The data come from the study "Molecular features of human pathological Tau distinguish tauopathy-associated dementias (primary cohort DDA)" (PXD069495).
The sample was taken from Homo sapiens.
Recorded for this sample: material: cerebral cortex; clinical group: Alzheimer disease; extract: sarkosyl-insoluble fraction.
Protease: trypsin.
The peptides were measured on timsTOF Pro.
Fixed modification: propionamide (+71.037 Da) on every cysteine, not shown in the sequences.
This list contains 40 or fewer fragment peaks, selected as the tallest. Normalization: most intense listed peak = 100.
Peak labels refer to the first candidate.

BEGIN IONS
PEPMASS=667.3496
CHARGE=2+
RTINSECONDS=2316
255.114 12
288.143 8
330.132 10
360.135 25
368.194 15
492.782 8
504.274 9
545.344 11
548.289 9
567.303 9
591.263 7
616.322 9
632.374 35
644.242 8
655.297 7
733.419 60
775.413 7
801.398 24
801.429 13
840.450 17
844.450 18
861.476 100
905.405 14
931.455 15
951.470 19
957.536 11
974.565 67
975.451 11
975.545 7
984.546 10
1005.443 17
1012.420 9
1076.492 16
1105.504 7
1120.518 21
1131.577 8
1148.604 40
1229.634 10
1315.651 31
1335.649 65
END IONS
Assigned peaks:
- 861.476: y8
- 974.565: y9
- 733.419: y7
- 1148.604: y10
- 632.374: y6
- 360.135: b3
- 844.450: y8-NH3
- 957.536: y9-NH3
- 545.344: y5
- 1131.577: y10-NH3
Potential peptides:
- NACLQTSSLAVR | 99%
Mods: only the fixed ones | Chemical formula: C54H96N18O19S | Precursor mass error: +2.0 ppm | Explained intensity: 47% | Backbone bonds with an ion: 6 of 11 | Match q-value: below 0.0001